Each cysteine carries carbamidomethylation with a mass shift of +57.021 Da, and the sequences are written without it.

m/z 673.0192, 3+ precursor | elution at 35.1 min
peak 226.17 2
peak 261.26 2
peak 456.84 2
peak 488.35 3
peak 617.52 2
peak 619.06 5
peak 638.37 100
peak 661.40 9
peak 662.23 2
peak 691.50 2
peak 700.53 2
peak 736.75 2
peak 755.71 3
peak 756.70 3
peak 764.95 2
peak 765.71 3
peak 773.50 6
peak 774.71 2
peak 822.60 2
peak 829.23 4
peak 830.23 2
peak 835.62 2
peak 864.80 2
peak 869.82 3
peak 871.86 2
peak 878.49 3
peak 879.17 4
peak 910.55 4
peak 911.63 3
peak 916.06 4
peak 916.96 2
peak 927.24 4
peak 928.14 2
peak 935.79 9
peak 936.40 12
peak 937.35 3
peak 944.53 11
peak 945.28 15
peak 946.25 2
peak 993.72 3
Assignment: KGSSFQTVSALHREN[Deamidated]LNK (confidence 0.20); or KGSSFQTVSALHR[Deamidated]ENLNK (confidence 0.20); or KGSSFQ[Deamidated]TVSALHRENLNK (confidence 0.20); or KGSSFQTVSALHRENLNK as its M+1 isotope (confidence 0.20)
Neutral mass: 2016.036 Da
Fragment matches, taking the likeliest candidate: 488.35: b10-H2O++, 700.53: b13++, 835.62: b8, 879.17: b16++, 935.79: b17++ or y17-H2O++, 945.28: y17++

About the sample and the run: Sample source (organism): Mus musculus. Protease used: trypsin. These are CID spectra acquired on LTQ Orbitrap Elite. Low-resolution MS/MS; allow 0.5 m/z on fragment masses.